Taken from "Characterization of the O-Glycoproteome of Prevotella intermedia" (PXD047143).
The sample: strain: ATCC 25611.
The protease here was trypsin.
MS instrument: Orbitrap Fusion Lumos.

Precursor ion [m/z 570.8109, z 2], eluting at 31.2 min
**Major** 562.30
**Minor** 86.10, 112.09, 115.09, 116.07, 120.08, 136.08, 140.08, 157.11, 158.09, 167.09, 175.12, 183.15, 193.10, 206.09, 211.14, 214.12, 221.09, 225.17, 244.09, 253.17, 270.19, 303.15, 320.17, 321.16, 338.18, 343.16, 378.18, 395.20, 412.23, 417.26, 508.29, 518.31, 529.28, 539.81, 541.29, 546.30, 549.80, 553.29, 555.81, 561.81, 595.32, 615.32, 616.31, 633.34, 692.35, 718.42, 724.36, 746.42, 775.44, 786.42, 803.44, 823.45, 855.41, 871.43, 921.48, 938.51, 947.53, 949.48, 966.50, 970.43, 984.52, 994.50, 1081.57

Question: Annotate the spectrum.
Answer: y1 at 175.12, y2 at 338.18, y3 at 395.20, y4 at 508.29, y5 at 595.32, y6 at 724.36, y7 at 871.43, y8 at 984.52, b2 at 270.19, b3 at 417.26, b4 at 546.30, b5 at 633.34, b6 at 746.42, b7 at 803.44, b8 at 966.50, y1-H2O at 157.11, y1-NH3 at 158.09, y2-H2O at 320.17, y2-NH3 at 321.16, y3-NH3 at 378.18, b2-NH3 at 253.17, b4-NH3 at 529.28, b5-H2O at 615.32, b5-NH3 at 616.31, b7-NH3 at 786.42, b8-NH3 at 949.48, a4 at 518.31, a6 at 718.42, a7 at 775.44, a8 at 938.51, precursor-H2O^2 at 561.81, precursor-NH3^2 at 562.30, internal-GY-CO at 193.10, internal-GY at 221.09, L/I immonium at 86.10, R-NH3 immonium at 112.09, F immonium at 120.08, Y immonium at 136.08

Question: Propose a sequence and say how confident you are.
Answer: RIFESLGYR (confidence 99%)

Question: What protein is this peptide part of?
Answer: Pseudouridine synthase (CTM62_03555, A0A2D3L5P7), residues 455 to 463; the same sequence is also encoded elsewhere (other genes: 9).

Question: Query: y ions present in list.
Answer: y1, y2, y3, y4, y5, y6, y7 and y8.